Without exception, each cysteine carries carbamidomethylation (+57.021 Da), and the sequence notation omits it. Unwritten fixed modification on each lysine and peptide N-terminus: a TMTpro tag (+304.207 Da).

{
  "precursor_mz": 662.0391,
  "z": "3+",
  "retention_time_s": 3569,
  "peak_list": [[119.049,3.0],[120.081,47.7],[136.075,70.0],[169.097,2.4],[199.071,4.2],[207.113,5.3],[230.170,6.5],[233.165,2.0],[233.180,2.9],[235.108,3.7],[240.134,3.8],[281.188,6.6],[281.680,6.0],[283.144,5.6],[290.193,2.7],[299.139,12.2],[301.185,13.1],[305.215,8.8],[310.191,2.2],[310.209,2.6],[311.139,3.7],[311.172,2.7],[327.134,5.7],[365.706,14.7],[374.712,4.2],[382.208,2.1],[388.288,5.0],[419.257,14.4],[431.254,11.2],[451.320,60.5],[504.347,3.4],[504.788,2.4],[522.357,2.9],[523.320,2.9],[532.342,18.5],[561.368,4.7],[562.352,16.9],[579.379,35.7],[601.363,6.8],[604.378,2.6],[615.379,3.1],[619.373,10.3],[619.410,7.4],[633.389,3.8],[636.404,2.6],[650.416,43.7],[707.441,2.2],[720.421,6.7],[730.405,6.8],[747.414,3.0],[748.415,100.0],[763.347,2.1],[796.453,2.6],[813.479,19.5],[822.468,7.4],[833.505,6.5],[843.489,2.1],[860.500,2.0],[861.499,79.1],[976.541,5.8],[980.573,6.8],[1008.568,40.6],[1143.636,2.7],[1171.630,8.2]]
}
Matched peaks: 451.320 (y1) | 579.379 (y2) | 290.193 (y2²⁺) | 650.416 (y3) | 813.479 (y4) | 976.541 (y5) | 419.257 (b1) | 532.342 (b2) | 619.373 (b3) | 748.415 (b4) | 861.499 (b5) | 1008.568 (b6) | 1171.630 (b7) | 561.368 (y2-H2O) | 562.352 (y2-NH3) | 281.680 (y2-NH3²⁺) | 633.389 (y3-NH3) | 796.453 (y4-NH3) | 601.363 (b3-H2O) | 730.405 (b4-H2O) | 843.489 (b5-H2O) | 504.347 (a2) | 720.421 (a4) | 833.505 (a5) | 980.573 (a6) | 1143.636 (a7) | 207.113 (int. YA-CO) | 235.108 (int. YA) | 283.144 (int. FY-CO) | 299.139 (int. YY-CO) | 311.139 (int. FY) | 327.134 (int. YY) | 120.081 (F immonium) | 136.075 (Y immonium) | 305.215 (tag ion)
Best match: NISELFYYAQK [99%]
Monoisotopic mass: 1983.0963 Da
Explained intensity: 84%
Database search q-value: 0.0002
Measured neutral mass: 1983.095 Da

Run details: The sample was taken from Mus musculus. Conditions of this sample: material: cerebellum; tmt mix: wild type and Fmr1 knockout. The peptides come from proteins digested with trypsin. Measured on Orbitrap Eclipse (HCD).